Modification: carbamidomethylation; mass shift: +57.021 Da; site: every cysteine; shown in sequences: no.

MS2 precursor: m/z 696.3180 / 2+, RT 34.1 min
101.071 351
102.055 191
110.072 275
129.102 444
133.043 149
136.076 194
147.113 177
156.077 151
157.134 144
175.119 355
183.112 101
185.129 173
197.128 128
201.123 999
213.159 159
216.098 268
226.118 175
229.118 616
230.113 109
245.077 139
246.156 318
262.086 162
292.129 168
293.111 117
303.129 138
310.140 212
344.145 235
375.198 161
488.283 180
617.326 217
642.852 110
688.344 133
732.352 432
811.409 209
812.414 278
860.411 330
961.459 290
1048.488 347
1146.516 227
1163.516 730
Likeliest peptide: VEDSTQDELEAR (prob. 99%)
Elemental formula: C55H90N16O26; Calculated mass: 1390.6212 Da; Precursor mass error: +0.2 ppm; Matched intensity: 58%; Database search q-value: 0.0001; From protein: Uncharacterized protein (GL50803_0016085, A8BY06)
Fragment annotation:
101.071: imm(Q)
102.055: imm(E)
175.119: y(1)
201.123: a(2)
229.118: b(2)
230.113: internal TQ
245.077: internal ED
246.156: y(2)
344.145: b(3)
375.198: y(3)
488.283: y(4)
617.326: y(5)
732.352: y(6)
860.411: y(7)
961.459: y(8)
1048.488: y(9)
1163.516: y(10)

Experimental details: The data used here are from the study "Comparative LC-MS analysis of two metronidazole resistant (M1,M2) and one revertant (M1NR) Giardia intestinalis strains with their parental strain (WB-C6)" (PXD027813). This one is from Giardia lamblia ATCC 50803. Experimental condition: material: trophozoite cells; medium: TYI-S-33; strain: WB-C6; genotype: parental, metronidazole sensitive. The proteins underwent trypsin digestion. Instrument and fragmentation method: Q Exactive Plus, HCD.